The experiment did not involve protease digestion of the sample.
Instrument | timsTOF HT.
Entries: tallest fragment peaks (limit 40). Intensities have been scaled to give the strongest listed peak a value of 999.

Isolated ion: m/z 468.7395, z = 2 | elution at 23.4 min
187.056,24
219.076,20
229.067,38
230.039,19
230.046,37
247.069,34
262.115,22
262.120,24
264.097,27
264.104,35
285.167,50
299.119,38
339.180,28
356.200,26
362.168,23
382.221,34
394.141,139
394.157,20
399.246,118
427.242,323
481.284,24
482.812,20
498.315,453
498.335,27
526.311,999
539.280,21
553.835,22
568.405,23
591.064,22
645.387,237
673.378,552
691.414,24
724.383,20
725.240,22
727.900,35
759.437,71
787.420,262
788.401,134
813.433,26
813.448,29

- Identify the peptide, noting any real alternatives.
  RGAAAVFNM - very high, 99%

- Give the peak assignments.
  [(526.311, "b6"), (673.378, "b7"), (498.315, "a6"), (427.242, "b5"), (787.420, "b8"), (645.387, "a7"), (394.141, "y3-NH3"), (399.246, "a5"), (285.167, "b3"), (264.104, "y2"), (339.180, "b4-NH3"), (356.200, "b4"), (262.120, "FN internal")]

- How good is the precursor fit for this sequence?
  Theory gives m/z 468.7396; the error is then -0.3 ppm.

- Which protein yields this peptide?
  Sarcosine dehydrogenase, mitochondrial (Sardh, Q99LB7), residues 566 to 574.